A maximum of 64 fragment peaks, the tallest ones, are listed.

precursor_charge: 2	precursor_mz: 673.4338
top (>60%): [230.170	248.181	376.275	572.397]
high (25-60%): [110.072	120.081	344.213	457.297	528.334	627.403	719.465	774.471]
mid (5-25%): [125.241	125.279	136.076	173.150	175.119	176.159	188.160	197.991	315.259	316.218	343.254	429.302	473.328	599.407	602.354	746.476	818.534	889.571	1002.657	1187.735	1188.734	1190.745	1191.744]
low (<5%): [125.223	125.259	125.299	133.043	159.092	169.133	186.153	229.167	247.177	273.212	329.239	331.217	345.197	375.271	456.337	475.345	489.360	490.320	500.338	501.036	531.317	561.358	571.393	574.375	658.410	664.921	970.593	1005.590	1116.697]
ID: (+229.16)-NIAVFPVK(+229.16) [firm]
Monoisotopic mass: 1344.8535 Da
Mass error: -0.3 ppm
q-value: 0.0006
Species: Gadus morhua
Order not fixed by the main ion series: none
Ion assignments: 230.170 = whole tag; 572.397 = y3; 376.275 = y1; 528.334 = b3; 627.403 = b4; 344.213 = b1; 719.465 = y4; 774.471 = b5; 457.297 = b2; 120.081 = imm(F); 429.302 = a2; 889.571 = y6; 818.534 = y5; 316.218 = a1; 599.407 = a4; 746.476 = a5; 1002.657 = y7; 664.921 = p-NH3^2; 970.593 = b7; 475.345 = y2; 500.338 = a3

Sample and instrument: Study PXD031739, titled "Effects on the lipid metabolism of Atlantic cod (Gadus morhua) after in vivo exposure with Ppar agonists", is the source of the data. Sample species: Gadus morhua. Experimental condition: material: liver. The digestion used trypsin. The mass spectrometer used was Q Exactive, with HCD as the fragmentation method.